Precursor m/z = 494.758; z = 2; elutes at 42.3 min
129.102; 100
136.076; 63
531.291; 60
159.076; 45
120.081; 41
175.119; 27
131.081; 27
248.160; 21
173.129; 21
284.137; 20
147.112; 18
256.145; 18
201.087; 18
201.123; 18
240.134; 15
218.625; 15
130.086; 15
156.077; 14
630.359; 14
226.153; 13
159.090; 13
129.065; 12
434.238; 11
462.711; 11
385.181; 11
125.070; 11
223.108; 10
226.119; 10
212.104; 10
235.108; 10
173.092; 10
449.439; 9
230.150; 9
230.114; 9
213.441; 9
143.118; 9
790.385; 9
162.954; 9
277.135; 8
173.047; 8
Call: TGAEVPWTK, 99%
Monoisotopic mass: 987.5025 Da; Explained intensity: 45%; Bond coverage: 7 of 8; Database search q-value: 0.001; Observed mass: 987.501 Da
Peak identities: y1+ (147.112), y2+ (248.160), y3+ (434.238), y4+ (531.291), y5+ (630.359), b2+ (159.076), b3+ (230.114), y1-H2O+ (129.102), y1-NH3+ (130.086), y2-H2O+ (230.150), b3-H2O+ (212.104), a2+ (131.081), immonium W (159.090)

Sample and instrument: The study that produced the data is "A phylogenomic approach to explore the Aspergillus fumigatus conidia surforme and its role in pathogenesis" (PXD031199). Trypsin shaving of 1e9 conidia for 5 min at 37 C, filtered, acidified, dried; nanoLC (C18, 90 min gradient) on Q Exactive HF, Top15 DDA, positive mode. Sample details: material: conidial surface peptides (trypsin shaving); medium: potato dextrose agar. Cleaved with trypsin. What were the spectra measured on? Q Exactive HF.